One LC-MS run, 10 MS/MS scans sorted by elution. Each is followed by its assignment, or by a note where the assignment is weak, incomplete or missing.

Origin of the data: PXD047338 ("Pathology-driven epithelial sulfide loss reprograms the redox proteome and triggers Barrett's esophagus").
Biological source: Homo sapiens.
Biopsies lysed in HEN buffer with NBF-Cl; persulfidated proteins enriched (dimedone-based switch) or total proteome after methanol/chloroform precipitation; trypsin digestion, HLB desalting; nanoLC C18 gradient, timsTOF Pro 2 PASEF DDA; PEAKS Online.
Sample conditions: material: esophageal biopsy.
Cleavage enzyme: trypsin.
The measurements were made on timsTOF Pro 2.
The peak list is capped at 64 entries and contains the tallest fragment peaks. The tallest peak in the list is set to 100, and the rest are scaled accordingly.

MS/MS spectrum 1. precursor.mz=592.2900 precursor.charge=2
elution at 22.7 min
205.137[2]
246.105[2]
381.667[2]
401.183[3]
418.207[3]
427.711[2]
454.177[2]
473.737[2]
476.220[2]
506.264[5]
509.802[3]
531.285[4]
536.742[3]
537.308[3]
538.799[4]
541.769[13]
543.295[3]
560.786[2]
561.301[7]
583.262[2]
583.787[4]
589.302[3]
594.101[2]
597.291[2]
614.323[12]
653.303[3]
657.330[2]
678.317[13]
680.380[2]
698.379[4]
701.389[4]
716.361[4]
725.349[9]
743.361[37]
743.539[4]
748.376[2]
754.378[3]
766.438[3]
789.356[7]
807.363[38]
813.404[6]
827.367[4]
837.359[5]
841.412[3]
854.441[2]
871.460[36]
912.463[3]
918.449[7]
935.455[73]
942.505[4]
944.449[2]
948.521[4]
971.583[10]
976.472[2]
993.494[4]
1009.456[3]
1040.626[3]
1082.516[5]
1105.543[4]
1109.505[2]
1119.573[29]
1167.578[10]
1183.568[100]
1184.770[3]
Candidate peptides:
1) TFKEM[Oxidation]LQDR, probability 99%
Modifications: oxidation on M5
Order not fixed by the main ion series: Q7-D8
Annotation: y3-NH3 (401.183) | y3 (418.207) | b4 (506.264) | y4 (531.285) | y8++ (541.769) | precursor-NH3++ (583.787) | y5-CH4SO (614.323) | b5 (653.303) | y5 (678.317) | y6-CH4SO (743.361) | b6-H2O (748.376) | y6-H2O (789.356) | y6 (807.363) | y7-CH4SO (871.460) | y7-NH3 (918.449) | y7 (935.455) | b8 (1009.456) | y8 (1082.516) | precursor (1183.568)

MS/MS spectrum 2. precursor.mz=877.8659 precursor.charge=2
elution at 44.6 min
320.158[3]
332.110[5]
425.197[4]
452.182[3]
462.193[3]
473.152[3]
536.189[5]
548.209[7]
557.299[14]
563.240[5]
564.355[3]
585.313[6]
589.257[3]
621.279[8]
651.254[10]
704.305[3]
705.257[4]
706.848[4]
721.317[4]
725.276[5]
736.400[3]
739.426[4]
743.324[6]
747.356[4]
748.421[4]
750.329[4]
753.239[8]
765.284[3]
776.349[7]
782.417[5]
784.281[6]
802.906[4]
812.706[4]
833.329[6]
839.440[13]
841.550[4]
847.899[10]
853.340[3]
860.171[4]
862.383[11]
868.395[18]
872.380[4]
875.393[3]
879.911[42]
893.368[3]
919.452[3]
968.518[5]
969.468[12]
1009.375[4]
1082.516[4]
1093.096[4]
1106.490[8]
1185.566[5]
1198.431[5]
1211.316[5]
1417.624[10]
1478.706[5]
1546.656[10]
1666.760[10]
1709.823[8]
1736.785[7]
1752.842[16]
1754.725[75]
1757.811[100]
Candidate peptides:
1) EM[Oxidation]M[Oxidation]ESFEGPQPADVR, probability 60%
Annotation: y5 (557.299) | y7 (782.417) | y8 (839.440) | y11-NH3 (1185.566) | b10 (1198.431) | precursor (1754.725)

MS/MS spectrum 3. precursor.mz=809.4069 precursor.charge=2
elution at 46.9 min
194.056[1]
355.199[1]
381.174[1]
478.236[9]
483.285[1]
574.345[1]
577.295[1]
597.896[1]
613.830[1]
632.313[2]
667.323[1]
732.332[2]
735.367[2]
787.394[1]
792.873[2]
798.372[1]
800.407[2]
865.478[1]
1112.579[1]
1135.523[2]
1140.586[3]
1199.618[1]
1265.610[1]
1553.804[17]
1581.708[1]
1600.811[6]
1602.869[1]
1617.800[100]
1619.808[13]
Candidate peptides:
1) GPSLKGDLDASVPSM[Oxidation]K, probability 90%
Modifications: oxidation on M15
Order not fixed by the main ion series: G1-L4, G6-D9, A10-S11, S14-K16
Annotation: b4 (355.199) | y3 (381.174) | y4 (478.236) | b5 (483.285) | y5 (577.295) | y12++ (632.313) | y7 (735.367) | precursor-H2O++ (800.407) | y11 (1135.523) | b12 (1140.586) | y12-CH4SO (1199.618) | precursor (1617.800)

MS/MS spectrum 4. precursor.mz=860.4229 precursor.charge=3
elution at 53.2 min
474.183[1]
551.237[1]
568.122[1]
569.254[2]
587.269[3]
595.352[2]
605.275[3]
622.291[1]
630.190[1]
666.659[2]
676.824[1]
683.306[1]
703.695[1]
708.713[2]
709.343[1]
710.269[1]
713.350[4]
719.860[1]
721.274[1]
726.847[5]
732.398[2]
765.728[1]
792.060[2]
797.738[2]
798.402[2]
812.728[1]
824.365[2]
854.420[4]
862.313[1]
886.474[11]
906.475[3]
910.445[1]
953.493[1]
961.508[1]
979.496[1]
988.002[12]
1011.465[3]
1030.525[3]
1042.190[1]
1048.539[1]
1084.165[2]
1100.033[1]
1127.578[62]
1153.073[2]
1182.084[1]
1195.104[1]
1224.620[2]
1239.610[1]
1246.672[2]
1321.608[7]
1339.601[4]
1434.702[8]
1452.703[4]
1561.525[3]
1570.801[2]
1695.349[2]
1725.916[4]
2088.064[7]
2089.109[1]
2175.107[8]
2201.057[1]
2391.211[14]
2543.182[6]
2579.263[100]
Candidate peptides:
1) TSSESIYSRPGSSIPGSPGHTIYAK, probability 99%
Modifications: none
Order not fixed by the main ion series: S3-E4, S8-R9, P10-S13, G16-S17, P18-G19, H20-I22, Y23-K25
Annotation: b5-H2O (474.183) | b6-H2O (587.269) | b6 (605.275) | b14++ (726.847) | y6 (732.398) | precursor-H2O+++ (854.420) | y8 (886.474) | y18++ (906.475) | y19-NH3++ (979.496) | y19++ (988.002) | b9 (1011.465) | y10 (1030.525) | b22++ (1100.033) | y11 (1127.578) | y24++ (1239.610) | b13-H2O (1321.608) | b13 (1339.601) | b14 (1452.703) | y20 (2088.064) | y21 (2175.107) | y23 (2391.211) | precursor (2579.263)

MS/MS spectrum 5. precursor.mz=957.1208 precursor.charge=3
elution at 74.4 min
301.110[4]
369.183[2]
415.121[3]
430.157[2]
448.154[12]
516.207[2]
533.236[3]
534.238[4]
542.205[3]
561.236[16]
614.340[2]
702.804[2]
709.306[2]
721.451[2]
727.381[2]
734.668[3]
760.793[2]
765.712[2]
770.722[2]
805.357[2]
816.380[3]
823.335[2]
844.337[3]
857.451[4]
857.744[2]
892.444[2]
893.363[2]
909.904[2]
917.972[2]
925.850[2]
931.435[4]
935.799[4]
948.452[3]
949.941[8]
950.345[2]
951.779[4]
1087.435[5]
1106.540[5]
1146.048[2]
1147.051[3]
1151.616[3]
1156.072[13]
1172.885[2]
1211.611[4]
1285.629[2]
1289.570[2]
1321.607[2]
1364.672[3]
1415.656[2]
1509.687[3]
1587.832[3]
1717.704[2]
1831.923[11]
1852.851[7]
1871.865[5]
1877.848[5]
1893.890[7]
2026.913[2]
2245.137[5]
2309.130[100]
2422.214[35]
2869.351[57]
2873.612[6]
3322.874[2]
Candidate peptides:
1) DGQM[Oxidation]LPGEDEPLHALVTANTM[Oxidation]ENVKK, probability 60%
Annotation: b3 (301.110) | b4 (448.154) | a5 (533.236) | b5 (561.236) | b13-H2O++ (709.306) | b8 (844.337) | y20++ (1106.540) | y21-H2O++ (1146.048) | y22++ (1211.611) | b24-NH3++ (1289.570) | y21-CH4SO (2245.137) | y21 (2309.130) | y22 (2422.214) | precursor (2869.351)

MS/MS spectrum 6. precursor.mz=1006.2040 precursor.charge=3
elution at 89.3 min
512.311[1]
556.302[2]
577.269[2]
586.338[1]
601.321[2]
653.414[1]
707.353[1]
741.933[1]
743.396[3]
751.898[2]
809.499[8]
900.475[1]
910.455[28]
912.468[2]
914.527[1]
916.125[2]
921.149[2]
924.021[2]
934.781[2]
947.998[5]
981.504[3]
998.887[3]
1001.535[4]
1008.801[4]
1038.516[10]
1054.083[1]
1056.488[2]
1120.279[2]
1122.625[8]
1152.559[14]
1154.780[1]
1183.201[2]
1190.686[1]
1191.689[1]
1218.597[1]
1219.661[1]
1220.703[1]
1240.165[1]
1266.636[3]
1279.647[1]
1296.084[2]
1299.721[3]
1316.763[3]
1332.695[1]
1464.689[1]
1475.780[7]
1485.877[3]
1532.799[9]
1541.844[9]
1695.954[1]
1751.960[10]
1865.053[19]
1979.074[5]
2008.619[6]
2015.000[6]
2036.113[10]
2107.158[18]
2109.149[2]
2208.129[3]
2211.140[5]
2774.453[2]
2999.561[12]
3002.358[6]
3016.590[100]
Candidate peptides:
1) GLLAQGLRPESPPPAGPLLNGAPAGESPQPK, probability 90%
Modifications: none
Order not fixed by the main ion series: G1-R8, P9-S11, P13-A15, P17-L18, P23-E26, S27-K31
Annotation: y5 (556.302) | b8 (809.499) | y9 (910.455) | b19-H2O++ (924.021) | y20++ (947.998) | y10 (981.504) | y11 (1038.516) | b22++ (1054.083) | b11 (1122.625) | y12 (1152.559) | b12 (1219.661) | b13-NH3 (1299.721) | y15 (1475.780) | y16 (1532.799) | b16 (1541.844) | b18 (1751.960) | b19 (1865.053) | b20 (1979.074) | b21 (2036.113) | b22 (2107.158) | y23 (2208.129) | precursor (3016.590)

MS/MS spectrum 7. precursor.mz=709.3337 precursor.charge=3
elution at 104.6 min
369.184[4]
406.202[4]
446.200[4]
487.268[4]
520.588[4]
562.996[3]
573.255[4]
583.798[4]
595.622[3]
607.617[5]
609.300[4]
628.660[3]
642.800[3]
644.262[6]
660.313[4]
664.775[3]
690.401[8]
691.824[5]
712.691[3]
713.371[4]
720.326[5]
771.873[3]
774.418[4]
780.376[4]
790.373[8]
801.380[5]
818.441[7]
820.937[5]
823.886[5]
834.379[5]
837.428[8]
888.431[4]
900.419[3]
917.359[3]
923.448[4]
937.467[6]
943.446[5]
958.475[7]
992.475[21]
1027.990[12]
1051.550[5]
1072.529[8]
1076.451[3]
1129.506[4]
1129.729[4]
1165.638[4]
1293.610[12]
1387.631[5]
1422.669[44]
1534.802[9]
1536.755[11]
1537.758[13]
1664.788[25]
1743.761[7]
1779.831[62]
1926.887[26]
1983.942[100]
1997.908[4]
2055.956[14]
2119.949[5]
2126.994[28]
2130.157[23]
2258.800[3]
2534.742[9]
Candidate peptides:
1) AAGFDEIEQDLTQRFEEK, probability 90%
Modifications: none
Order not fixed by the main ion series: E6-I7, E8-D10, T12-K18
Annotation: y7 (937.467) | y16++ (992.475) | y17++ (1027.990) | b10 (1076.451) | y11 (1422.669) | y13 (1664.788) | y14 (1779.831) | y15 (1926.887) | y16 (1983.942)

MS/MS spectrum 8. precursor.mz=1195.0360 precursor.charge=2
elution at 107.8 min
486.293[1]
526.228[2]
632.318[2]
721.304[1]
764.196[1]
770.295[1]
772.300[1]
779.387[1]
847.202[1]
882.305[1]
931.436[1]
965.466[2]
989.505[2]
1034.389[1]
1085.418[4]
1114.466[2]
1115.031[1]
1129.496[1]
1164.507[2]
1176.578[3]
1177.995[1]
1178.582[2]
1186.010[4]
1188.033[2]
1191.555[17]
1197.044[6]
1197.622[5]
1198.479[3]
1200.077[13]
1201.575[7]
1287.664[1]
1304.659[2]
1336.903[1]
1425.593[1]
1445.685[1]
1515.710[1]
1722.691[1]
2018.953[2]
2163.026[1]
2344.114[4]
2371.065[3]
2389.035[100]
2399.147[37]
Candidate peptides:
1) YTFNEDEGELPEWFVQEEK, probability 90%
Modifications: none
Order not fixed by the main ion series: Y1-N4, E5-D6, E7-E9, P11-E12, V15-K19
Annotation: b4 (526.228) | y5 (632.318) | b6 (770.295) | y6 (779.387) | b7-NH3 (882.305) | y7 (965.466) | b9 (1085.418) | precursor-H2O++ (1186.010) | y9 (1191.555) | b10 (1198.479) | y10 (1304.659) | precursor (2389.035)

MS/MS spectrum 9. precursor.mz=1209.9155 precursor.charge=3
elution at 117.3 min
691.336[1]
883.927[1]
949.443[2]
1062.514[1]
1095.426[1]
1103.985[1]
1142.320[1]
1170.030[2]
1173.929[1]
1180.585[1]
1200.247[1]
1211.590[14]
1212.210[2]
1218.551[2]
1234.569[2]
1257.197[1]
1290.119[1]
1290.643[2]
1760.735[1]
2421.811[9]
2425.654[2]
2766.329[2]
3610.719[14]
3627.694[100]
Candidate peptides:
1) ITGGSHFYVSDEAQNNGLIDAFGALTSGNTDLSQK, probability 60%
Annotation: y9 (949.443) | y25++ (1290.119) | b17-NH3 (1760.735) | b27 (2766.329)

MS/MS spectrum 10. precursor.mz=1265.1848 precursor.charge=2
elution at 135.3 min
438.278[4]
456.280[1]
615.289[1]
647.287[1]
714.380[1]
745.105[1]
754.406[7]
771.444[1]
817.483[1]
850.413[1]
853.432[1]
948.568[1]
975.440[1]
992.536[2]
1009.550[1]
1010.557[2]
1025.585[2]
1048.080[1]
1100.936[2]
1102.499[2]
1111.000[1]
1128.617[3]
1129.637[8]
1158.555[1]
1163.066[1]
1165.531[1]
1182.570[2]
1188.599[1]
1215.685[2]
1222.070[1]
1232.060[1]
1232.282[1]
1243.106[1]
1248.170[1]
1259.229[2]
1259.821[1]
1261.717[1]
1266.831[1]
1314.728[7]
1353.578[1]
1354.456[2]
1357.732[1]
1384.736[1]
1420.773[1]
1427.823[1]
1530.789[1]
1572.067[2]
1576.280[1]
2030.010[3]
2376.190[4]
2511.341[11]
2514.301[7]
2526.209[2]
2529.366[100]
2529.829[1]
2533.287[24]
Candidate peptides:
1) QITIIDSPSFIVSPLNSSSALALR, probability 60%
Annotation: b4-H2O (438.278) | b4 (456.280) | b7-NH3 (754.406) | y11 (1128.617) | b12 (1314.728) | b13-NH3 (1384.736) | y14 (1427.823)